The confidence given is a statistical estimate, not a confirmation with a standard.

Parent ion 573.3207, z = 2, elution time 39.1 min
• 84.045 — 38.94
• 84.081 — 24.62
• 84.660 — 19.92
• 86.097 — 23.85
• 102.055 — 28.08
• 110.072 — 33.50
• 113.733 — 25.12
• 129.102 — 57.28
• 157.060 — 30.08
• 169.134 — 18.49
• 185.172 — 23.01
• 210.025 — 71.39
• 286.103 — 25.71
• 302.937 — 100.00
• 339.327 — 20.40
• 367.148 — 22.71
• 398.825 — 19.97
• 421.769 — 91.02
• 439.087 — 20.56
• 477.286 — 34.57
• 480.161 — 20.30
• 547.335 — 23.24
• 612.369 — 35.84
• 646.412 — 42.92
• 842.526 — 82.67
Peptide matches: {"SSEPVVIMKR": "fairly confident, 90%"}
Mods: none | Elemental formula: C49H88N14O15S | Intensity explained: 48% | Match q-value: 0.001 | Source protein: Proliferation marker protein Ki-67 (MKI67, P46013) | Protein positions: 3041-3050
Fragment assignments:
m/z 84.045: immonium E-H2O
m/z 84.081: immonium K-NH3
m/z 86.097: immonium L/I
m/z 102.055: immonium E
m/z 157.060: b2-H2O+
m/z 286.103: b3-H2O+
m/z 421.769: y7++
m/z 477.286: y8-H2O++
m/z 547.335: y4+
m/z 646.412: y5+
m/z 842.526: y7+

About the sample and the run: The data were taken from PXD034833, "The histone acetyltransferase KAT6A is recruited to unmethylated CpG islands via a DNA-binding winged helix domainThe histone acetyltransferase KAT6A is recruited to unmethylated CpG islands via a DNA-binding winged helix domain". The sample was prepared from Homo sapiens. Affinity purification–mass spectrometry to identify interaction partners of the histone acetyltransferase KAT6A. FLAG-HA-tagged wild-type KAT6A, a winged helix WH1 KQ-AA DNA-binding mutant and a FLAG-HA-GFP control were stably expressed in HEK293 cells and immunoprecipitated, in biological triplicates. Sample details: strain: HEK293; material: cells; extract: FLAG immunoprecipitation. Cleavage enzyme: trypsin. Instrument used: Q Exactive HF. Fragmentation used: HCD.